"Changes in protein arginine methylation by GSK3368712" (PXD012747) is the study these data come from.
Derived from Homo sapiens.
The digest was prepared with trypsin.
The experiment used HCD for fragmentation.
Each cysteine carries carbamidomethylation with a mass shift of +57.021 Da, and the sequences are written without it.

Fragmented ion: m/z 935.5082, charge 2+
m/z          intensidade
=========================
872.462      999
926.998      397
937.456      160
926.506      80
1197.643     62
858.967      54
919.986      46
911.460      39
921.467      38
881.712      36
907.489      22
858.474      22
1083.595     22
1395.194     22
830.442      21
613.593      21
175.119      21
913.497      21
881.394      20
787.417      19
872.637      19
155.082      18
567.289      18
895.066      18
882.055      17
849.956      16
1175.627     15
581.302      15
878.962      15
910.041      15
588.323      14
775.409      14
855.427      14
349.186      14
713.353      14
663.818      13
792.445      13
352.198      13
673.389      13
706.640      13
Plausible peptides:
  GPPPPGR[+14.0157]GGPPPPPPPATGR (90%)
Precursor error: +0.5 ppm
Cleavages seen: 7 of 19
Protein match: Actin nucleation-promoting factor WAS (WAS, P42768)
Location: 358-377
Precursor neutral mass: 1869.002 Da
Peak identities:
872.462  y9-NH3
926.998  precursor-NH3²⁺
926.506  precursor-H2O²⁺
1197.643  y13
858.474  y18²⁺
1083.595  y11
175.119  y1
787.417  b9
155.082  b2
849.956  y18-NH3²⁺
1175.627  b13
581.302  y6-NH3
588.323  b13²⁺
775.409  y8-NH3
349.186  b4
792.445  y8
673.389  b7